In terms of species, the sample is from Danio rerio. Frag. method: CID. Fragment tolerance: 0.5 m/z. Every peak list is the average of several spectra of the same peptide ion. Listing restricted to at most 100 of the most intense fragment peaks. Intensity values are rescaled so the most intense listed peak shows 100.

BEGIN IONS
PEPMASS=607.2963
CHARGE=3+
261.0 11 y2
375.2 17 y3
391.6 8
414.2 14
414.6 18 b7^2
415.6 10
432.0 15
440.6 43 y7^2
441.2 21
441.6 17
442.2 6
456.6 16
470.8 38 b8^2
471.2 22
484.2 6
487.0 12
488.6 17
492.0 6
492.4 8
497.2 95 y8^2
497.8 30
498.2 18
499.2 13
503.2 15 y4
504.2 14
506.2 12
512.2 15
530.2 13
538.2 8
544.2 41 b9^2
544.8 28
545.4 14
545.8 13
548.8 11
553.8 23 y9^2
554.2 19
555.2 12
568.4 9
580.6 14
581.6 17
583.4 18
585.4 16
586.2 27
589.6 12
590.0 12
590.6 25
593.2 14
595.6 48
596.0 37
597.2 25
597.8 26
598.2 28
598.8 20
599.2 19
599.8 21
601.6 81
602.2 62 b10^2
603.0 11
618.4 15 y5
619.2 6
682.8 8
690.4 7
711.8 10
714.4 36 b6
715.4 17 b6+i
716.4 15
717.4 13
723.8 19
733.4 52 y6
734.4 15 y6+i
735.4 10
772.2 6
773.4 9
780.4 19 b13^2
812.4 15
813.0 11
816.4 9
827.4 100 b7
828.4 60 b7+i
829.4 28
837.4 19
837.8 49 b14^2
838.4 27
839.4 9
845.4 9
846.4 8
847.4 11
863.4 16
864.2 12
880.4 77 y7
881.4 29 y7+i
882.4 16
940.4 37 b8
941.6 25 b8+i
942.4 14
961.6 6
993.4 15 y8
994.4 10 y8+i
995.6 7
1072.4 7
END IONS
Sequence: KLEDDILIM(ox)DDQNNK
Confidence: 99%
Modifications: oxidation on M9
Formula: C75H126N20O30S
Theoretical neutral mass: 1818.8669 Da
Intensity explained: 43%